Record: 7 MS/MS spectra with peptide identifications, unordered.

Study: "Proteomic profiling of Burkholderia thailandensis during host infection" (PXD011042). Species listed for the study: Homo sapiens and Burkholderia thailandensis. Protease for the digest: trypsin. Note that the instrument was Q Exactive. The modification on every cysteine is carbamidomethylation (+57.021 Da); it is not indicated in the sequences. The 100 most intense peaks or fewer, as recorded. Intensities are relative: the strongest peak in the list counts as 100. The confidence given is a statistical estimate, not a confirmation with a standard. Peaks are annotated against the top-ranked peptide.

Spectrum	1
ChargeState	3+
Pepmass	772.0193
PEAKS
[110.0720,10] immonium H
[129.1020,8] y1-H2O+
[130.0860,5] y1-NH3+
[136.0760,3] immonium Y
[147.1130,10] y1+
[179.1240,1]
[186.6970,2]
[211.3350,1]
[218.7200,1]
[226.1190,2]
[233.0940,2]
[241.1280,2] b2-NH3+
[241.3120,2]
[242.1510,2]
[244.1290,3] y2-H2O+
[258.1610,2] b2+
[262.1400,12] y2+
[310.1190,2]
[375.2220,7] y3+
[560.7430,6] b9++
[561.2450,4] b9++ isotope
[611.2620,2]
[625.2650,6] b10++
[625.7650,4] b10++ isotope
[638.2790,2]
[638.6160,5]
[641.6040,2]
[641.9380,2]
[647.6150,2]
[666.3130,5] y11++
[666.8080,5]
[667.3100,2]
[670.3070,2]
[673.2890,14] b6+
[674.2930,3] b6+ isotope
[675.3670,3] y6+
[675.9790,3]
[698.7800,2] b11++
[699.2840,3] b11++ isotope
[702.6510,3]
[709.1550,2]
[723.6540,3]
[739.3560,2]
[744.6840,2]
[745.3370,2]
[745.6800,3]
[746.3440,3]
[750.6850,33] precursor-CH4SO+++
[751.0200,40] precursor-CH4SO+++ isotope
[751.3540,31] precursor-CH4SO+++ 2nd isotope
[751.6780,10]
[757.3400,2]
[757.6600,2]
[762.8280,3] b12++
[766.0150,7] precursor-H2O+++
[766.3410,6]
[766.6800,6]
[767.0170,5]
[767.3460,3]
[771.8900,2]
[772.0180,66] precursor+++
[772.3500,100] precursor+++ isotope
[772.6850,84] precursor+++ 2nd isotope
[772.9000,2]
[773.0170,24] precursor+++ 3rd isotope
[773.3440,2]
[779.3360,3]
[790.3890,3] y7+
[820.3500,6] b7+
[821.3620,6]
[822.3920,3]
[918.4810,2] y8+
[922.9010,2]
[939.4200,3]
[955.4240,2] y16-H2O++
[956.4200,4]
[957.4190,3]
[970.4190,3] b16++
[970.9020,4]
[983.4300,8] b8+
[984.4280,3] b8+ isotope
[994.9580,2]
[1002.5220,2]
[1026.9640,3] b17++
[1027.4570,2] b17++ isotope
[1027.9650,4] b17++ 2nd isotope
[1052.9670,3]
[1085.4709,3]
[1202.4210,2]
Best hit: TREGNDFYHEM[Oxidation]KDSNVLDK [0.99]
Modified residues: oxidation on M11; Molecular formula: C97H148N28O36S; Protein match: ATP synthase subunit beta 1 (atpD1, Q2STE9); Position in protein: 187-205; Precursor neutral mass: 2313.036 Da

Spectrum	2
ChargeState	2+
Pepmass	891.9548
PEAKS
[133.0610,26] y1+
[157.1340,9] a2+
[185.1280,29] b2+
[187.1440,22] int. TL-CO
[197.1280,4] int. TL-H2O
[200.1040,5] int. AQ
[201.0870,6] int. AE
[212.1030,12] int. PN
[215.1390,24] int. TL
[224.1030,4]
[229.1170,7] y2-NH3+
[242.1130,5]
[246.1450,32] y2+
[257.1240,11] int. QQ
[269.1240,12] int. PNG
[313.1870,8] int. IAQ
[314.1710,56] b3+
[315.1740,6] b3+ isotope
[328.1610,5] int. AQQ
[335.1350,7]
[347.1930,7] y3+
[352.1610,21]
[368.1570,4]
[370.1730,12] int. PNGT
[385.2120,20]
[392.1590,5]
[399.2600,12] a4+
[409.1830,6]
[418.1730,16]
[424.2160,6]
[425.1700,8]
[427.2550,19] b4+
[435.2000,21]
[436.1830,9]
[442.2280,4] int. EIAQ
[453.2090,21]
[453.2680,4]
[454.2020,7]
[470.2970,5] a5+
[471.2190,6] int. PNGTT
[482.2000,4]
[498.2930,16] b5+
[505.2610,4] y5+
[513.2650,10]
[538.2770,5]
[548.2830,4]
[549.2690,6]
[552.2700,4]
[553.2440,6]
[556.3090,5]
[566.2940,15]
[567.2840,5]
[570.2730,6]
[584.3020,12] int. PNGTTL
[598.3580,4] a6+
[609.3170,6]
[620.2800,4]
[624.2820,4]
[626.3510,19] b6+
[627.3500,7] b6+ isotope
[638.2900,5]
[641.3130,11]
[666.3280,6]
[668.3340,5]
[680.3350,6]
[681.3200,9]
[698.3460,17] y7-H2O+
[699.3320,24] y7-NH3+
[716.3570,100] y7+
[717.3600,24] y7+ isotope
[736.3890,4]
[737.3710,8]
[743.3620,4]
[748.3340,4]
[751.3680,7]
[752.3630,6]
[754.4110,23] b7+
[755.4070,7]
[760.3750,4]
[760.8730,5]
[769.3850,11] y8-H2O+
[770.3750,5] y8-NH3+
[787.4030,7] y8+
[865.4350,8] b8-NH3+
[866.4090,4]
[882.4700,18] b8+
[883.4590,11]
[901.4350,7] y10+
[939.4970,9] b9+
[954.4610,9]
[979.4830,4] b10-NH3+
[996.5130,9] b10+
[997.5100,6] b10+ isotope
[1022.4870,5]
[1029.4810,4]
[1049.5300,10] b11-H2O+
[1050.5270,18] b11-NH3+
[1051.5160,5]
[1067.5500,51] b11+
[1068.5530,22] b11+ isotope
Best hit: LAEIAQQQGGAPNGTTLN [0.99]
Modified residues: none; Molecular formula: C74H123N23O28; Protein match: Protein-export protein SecB (secB, Q2T1H2); Position in protein: 140-157; Precursor neutral mass: 1781.895 Da

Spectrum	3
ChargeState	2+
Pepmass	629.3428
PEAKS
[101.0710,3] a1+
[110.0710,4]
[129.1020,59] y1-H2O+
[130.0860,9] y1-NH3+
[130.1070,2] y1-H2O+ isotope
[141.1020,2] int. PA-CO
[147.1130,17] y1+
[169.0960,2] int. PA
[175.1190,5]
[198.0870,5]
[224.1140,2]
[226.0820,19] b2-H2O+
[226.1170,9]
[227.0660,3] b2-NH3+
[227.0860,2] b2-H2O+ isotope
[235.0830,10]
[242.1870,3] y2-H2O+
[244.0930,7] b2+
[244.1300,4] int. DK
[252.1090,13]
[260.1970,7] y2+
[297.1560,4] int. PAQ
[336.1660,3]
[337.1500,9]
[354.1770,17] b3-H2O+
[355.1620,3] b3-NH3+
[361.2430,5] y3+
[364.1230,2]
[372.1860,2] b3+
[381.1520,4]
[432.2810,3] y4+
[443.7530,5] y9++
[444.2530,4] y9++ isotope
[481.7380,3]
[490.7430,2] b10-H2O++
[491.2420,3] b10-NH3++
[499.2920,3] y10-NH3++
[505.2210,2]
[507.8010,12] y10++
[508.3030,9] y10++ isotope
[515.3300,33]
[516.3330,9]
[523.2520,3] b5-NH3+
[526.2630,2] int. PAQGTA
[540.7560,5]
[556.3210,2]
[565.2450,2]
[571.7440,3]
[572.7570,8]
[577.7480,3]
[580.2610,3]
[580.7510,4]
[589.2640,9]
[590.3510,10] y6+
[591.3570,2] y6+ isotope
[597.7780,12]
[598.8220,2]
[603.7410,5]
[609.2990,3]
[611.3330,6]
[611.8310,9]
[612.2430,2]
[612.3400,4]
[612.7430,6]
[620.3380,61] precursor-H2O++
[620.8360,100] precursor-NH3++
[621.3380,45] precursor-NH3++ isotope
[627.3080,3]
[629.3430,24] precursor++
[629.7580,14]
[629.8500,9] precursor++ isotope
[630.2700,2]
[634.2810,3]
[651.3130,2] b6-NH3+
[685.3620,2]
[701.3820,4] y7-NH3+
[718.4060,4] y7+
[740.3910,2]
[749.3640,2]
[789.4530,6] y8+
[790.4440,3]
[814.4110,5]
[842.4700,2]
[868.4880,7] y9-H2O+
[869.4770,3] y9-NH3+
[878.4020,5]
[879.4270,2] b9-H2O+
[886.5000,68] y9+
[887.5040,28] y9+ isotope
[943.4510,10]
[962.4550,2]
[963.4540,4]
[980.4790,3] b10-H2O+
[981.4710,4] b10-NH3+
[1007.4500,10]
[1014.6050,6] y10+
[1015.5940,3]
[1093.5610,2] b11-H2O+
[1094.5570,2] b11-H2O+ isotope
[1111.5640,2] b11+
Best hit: QDKPAQGTATLK [0.99]
Modified residues: none; Molecular formula: C53H92N16O19; Protein match: Phosphate-binding protein PstS (pstS, A0AAW9CVT3); Position in protein: 284-295; Precursor neutral mass: 1256.671 Da

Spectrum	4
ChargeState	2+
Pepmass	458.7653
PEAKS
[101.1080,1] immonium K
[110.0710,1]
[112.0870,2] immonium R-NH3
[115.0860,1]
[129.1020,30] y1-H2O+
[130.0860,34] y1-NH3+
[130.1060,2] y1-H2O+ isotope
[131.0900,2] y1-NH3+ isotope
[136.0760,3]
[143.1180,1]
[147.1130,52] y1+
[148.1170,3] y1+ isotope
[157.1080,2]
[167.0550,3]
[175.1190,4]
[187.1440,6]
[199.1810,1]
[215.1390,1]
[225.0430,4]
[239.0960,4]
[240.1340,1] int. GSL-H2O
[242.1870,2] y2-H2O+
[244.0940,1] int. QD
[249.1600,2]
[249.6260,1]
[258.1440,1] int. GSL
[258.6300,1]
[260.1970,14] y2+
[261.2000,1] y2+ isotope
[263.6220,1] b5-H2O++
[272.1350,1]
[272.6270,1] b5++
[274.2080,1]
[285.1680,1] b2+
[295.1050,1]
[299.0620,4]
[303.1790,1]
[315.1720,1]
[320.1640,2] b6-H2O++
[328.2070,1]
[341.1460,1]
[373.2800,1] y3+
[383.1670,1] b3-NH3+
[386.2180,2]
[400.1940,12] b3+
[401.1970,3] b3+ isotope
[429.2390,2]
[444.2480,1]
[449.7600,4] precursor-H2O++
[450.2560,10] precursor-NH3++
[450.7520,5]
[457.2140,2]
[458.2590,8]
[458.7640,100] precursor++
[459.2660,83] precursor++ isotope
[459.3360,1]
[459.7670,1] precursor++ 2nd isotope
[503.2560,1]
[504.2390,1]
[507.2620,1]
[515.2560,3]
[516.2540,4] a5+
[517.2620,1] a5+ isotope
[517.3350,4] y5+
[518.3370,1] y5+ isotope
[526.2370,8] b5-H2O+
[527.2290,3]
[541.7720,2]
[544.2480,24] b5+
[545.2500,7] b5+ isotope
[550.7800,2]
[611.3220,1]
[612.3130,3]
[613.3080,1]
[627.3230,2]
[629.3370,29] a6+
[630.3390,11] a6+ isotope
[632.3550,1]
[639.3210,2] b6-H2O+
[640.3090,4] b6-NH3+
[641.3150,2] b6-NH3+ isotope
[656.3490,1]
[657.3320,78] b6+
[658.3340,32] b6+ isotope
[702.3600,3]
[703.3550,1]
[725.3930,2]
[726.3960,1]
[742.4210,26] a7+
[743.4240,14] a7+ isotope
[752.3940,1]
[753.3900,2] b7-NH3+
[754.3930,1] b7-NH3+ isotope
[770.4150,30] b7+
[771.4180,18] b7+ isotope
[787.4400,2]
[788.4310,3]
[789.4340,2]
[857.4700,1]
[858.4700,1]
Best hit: RQDGSLIK [0.99]
Modified residues: none; Molecular formula: C38H69N13O13; Protein match: Large ribosomal subunit protein uL14 (rplN, Q2SU37); Position in protein: 71-78; Precursor neutral mass: 915.516 Da

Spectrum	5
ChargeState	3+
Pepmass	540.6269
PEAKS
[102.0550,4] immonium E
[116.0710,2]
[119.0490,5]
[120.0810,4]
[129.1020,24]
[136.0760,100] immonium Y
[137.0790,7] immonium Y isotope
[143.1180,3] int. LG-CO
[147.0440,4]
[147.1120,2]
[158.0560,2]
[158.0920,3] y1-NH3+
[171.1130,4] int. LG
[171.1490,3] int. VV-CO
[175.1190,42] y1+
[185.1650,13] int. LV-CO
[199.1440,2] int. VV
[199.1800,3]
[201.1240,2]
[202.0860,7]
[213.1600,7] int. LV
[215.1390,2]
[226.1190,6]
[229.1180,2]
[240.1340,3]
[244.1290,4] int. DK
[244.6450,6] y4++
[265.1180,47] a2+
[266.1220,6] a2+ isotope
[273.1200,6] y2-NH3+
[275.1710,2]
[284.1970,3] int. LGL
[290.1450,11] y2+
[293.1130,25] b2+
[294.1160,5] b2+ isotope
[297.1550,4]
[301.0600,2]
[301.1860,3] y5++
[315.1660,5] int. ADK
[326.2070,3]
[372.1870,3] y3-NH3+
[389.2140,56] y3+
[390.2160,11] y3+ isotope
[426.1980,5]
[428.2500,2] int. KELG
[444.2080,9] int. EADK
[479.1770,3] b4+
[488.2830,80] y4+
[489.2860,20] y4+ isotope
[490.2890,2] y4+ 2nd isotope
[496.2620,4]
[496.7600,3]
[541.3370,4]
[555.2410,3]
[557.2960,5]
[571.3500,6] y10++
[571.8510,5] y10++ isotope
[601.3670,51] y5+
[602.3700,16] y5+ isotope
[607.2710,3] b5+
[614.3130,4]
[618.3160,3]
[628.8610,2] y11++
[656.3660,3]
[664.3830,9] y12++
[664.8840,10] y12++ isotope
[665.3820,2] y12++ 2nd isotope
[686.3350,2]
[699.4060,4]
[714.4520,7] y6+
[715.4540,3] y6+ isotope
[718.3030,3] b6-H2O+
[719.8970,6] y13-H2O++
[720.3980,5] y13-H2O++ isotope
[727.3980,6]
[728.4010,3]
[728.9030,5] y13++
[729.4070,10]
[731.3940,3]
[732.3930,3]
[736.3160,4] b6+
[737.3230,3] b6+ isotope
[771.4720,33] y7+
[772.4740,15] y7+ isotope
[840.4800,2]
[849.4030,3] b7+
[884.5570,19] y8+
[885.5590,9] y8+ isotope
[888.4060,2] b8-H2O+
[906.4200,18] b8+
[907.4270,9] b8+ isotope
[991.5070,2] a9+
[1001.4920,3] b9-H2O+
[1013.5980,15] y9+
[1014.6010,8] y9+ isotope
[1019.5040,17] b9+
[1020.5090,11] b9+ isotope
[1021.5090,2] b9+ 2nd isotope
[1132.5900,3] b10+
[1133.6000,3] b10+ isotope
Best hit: YEADKELGLLVVDR [0.99]
Modified residues: none; Molecular formula: C72H118N18O24; Protein match: Inorganic pyrophosphatase (ppa, A0AAW9D400); Position in protein: 31-44; Precursor neutral mass: 1618.859 Da

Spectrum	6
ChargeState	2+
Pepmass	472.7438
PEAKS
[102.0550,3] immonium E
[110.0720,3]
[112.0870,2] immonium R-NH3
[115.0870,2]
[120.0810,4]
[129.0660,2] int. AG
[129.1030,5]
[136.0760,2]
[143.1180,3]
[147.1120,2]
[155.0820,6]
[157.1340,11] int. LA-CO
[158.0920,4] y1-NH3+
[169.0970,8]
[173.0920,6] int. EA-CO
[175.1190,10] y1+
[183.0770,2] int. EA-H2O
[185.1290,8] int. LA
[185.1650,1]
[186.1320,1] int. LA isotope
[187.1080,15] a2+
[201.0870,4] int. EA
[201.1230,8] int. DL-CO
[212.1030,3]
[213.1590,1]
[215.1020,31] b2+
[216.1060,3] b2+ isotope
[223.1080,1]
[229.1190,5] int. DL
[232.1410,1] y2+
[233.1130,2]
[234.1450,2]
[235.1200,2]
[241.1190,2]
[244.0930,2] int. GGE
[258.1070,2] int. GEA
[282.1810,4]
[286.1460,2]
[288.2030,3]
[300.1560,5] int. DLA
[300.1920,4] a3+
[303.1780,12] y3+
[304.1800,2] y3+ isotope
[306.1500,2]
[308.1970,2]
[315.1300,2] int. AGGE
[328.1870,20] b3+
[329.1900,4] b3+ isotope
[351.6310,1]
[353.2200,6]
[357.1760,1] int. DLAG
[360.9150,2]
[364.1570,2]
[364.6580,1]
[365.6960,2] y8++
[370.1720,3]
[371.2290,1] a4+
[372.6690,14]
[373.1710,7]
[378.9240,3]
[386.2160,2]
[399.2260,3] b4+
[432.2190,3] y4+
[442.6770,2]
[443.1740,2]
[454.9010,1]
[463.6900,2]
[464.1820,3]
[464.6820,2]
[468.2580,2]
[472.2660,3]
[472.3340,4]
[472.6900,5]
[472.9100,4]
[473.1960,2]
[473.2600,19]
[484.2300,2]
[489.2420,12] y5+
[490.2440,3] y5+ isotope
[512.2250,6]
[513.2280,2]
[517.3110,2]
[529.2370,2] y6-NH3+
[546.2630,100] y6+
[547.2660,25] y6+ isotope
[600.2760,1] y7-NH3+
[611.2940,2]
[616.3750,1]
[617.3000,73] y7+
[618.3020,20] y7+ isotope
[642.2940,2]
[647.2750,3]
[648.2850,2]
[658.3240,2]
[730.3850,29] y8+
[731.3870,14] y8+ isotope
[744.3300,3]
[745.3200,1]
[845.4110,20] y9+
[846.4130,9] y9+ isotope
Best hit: VDLAGGEAGR [0.99]
Modified residues: none; Molecular formula: C38H65N13O15; Protein match: ProQ/FINO family protein (C7S16_4218, A0AAW9CVZ5); Position in protein: 114-123; Precursor neutral mass: 943.473 Da

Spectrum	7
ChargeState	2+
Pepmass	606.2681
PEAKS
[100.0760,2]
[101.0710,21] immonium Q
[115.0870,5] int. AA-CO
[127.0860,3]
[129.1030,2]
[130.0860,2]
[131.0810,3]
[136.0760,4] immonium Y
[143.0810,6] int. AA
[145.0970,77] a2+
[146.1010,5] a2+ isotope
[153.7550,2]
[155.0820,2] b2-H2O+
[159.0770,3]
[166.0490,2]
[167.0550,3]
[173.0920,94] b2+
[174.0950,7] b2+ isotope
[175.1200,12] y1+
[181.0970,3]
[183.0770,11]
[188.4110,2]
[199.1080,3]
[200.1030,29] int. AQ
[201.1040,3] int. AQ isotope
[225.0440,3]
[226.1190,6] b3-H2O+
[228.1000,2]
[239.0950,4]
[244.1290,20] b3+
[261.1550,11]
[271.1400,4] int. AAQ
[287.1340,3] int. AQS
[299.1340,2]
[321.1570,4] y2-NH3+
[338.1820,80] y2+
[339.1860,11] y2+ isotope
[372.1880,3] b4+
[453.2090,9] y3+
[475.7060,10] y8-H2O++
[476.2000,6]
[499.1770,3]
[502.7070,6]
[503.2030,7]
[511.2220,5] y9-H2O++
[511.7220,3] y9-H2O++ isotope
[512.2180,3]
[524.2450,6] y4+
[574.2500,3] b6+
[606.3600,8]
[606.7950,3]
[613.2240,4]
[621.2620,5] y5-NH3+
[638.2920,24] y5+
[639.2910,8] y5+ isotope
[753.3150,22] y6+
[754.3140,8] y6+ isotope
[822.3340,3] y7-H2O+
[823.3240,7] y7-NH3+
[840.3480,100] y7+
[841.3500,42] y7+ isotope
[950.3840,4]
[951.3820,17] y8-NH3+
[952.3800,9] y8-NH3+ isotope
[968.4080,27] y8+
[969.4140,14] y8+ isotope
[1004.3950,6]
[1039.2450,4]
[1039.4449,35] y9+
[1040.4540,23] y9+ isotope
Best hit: TAAQSDNADYR [0.99]
Modified residues: none; Molecular formula: C48H74N16O21; Protein match: DUF4136 domain-containing protein (C7S16_0334, A0AAW9D1F0); Position in protein: 34-44; Precursor neutral mass: 1210.522 Da